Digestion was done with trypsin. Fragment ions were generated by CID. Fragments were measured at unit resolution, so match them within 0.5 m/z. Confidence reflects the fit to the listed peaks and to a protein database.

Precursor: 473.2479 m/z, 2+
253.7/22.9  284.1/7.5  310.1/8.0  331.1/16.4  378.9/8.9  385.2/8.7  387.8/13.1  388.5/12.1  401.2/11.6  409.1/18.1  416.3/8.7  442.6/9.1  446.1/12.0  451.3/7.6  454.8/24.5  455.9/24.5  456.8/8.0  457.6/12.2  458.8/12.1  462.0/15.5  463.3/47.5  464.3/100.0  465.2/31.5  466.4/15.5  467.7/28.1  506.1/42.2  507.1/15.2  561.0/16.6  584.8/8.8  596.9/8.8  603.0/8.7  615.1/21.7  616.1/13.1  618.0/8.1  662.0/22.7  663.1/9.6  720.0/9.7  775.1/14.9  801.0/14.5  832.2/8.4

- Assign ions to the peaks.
  y3 +PSK = 331.1, y4 +D = 446.1, y5 +D = 561.0, y6 +T = 662.0, y7 +L = 775.1, y8 +G = 832.2, b3 +LGL = 284.1, b4 +T = 385.2, b6 +DD = 615.1, precursor-H2O^2+ = 464.3, y6 isotope = 663.1

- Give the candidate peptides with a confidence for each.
  LGLTDDPSK (0.99)

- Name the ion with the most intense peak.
  Peak m/z 464.3 -> precursor-H2O^2+: the whole peptide after loss of water.

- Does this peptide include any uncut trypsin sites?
  None were missed.

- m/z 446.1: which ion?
  At m/z 446.1: y4, corresponding to the last 4 residues (DPSK), charge 1+.

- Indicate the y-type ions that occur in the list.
  y3, y4, y5, y6, y7 and y8.